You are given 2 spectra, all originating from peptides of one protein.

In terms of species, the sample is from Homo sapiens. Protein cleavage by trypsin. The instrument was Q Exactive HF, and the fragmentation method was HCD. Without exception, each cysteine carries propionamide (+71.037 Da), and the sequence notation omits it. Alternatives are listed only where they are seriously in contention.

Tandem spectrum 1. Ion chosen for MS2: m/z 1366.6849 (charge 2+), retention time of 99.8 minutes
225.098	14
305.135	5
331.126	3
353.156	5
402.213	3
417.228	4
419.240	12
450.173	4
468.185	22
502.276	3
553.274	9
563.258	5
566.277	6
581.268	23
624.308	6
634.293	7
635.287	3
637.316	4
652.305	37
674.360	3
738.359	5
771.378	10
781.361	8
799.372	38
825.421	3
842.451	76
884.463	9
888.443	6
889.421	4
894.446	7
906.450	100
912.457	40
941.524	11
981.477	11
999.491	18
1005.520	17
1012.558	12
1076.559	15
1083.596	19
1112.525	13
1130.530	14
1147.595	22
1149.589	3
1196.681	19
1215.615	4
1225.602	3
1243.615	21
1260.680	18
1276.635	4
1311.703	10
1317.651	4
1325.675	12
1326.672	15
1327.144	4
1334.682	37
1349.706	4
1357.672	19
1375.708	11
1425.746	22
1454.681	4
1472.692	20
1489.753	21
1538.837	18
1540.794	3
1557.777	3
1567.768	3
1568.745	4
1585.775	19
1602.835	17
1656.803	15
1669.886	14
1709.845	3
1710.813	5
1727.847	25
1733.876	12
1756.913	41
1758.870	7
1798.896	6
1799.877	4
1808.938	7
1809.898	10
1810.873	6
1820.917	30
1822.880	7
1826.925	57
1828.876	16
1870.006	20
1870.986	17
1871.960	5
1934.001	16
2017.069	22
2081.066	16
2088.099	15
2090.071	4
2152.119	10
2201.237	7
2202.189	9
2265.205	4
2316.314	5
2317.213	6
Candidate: HSQDLAFLSMLNDIAAVPATAM(ox)PFR (prob. 99%)
Ion assignments:
- 225.098: b2
- 331.126: int(SQD)
- 353.156: b3
- 402.213: y3-NH3
- 419.240: y3
- 450.173: b4-H2O
- 468.185: b4
- 502.276: y4-CH4SO
- 553.274: a5
- 563.258: b5-H2O
- 566.277: y4
- 581.268: b5
- 624.308: a6
- 634.293: b6-H2O
- 635.287: b6-NH3
- 637.316: y5
- 652.305: b6
- 674.360: y6-CH4SO
- 738.359: y6
- 771.378: a7
- 781.361: b7-H2O
- 799.372: b7
- 842.451: y8-CH4SO
- 884.463: a8
- 888.443: y8-H2O
- 889.421: y8-NH3
- 894.446: b8-H2O
- 906.450: y8
- 912.457: b8
- 941.524: y9-CH4SO
- 981.477: b9-H2O
- 999.491: b9
- 1005.520: y9
- 1012.558: y10-CH4SO
- 1076.559: y10
- 1083.596: y11-CH4SO
- 1112.525: b10-H2O
- 1130.530: b10
- 1147.595: y11
- 1196.681: y12-CH4SO
- 1215.615: a11
- 1225.602: b11-H2O
- 1243.615: b11
- 1260.680: y12
- 1311.703: y13-CH4SO
- 1334.682: p-CH4SO^2+
- 1357.672: b12
- 1375.708: y13
- 1425.746: y14-CH4SO
- 1454.681: b13-H2O
- 1472.692: b13
- 1489.753: y14
- 1538.837: y15-CH4SO
- 1557.777: a14
- 1567.768: b14-H2O
- 1568.745: b14-NH3
- 1585.775: b14
- 1602.835: y15
- 1656.803: b15
- 1669.886: y16-CH4SO
- 1709.845: b16-H2O
- 1710.813: b16-NH3
- 1727.847: b16
- 1733.876: y16
- 1756.913: y17-CH4SO
- 1809.898: b17-NH3
- 1820.917: y17
- 1826.925: b17
- 1934.001: y18
- 2017.069: y19-CH4SO
- 2081.066: y19
- 2088.099: y20-CH4SO
- 2152.119: y20
- 2265.205: y21

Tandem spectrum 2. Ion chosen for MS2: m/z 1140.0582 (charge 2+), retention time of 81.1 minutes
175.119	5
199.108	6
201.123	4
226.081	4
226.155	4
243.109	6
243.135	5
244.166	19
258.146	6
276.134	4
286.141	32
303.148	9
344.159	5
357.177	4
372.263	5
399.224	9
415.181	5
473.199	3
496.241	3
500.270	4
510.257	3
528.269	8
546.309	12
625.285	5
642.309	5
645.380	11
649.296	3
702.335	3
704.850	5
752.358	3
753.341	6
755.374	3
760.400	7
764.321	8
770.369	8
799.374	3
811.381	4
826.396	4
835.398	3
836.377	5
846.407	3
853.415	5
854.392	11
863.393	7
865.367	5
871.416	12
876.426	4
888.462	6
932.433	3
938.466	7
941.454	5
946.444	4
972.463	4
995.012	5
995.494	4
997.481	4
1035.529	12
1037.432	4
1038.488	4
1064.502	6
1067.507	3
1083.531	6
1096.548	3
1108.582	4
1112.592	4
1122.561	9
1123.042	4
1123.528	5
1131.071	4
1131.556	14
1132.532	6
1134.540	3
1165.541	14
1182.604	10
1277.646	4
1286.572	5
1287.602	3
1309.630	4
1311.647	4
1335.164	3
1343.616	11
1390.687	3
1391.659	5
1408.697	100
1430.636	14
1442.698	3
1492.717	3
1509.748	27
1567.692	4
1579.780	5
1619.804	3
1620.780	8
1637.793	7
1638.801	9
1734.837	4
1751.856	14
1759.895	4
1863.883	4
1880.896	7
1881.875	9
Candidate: DGLLENQTPEFFQDVCKPK (prob. 99%)
Ion assignments:
- 199.108: int(TP)
- 226.155: y2-H2O
- 243.109: int(NQ)
- 243.135: int(LE)
- 244.166: y2
- 258.146: a3
- 276.134: int(FQ)
- 286.141: b3
- 303.148: int(CK)
- 344.159: int(NQT)
- 357.177: int(LEN)
- 372.263: y3
- 399.224: b4
- 473.199: int(ENQT)
- 500.270: a5
- 510.257: b5-H2O
- 528.269: b5
- 546.309: y4
- 625.285: b6-NH3
- 642.309: b6
- 645.380: y5
- 649.296: int(PEFFQ)
- 704.850: y11^2+
- 752.358: b7-H2O
- 753.341: b7-NH3
- 755.374: y12^2+
- 760.400: y6
- 770.369: b7
- 853.415: b8-H2O
- 854.392: b8-NH3
- 871.416: b8
- 876.426: y14^2+
- 888.462: y7
- 932.433: y15-NH3^2+
- 997.481: y16^2+
- 1035.529: y8
- 1131.556: p-NH3^2+
- 1182.604: y9
- 1311.647: y10
- 1390.687: y11-H2O
- 1391.659: b12
- 1408.697: y11
- 1492.717: y12-NH3
- 1509.748: y12
- 1619.804: y13-H2O
- 1620.780: y13-NH3
- 1637.793: y13
- 1638.801: y13 iso1
- 1734.837: y14-NH3
- 1751.856: y14
- 1863.883: y15-NH3
- 1880.896: y15

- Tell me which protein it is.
  Fatty acid synthase (FASN, P49327).